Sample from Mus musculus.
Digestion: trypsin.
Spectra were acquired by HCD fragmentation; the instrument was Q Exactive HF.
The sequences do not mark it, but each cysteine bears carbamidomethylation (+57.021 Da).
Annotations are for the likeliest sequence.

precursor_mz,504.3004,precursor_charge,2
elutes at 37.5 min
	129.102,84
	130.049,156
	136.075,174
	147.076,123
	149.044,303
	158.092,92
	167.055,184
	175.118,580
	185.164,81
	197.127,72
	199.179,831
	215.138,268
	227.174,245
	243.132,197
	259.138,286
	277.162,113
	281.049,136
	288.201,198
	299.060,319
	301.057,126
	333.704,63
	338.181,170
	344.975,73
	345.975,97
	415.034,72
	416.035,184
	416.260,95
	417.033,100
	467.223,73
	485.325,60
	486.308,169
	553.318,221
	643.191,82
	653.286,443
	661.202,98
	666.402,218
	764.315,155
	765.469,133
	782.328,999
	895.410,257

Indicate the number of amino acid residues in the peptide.
Number of residues: 8.

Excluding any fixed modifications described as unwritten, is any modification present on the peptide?
The answer is no.

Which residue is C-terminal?
The residue is arginine (R).

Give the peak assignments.
y1-NH3 158.092, y1 175.118, a2 215.138, b2 243.132, y4^2+ 277.162, y2 288.201, y5^2+ 333.704, y3 416.260, y4 553.318, y5 666.402, y6 765.469

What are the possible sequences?
ELVLHQLR, secure, 99%

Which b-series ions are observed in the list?
b2.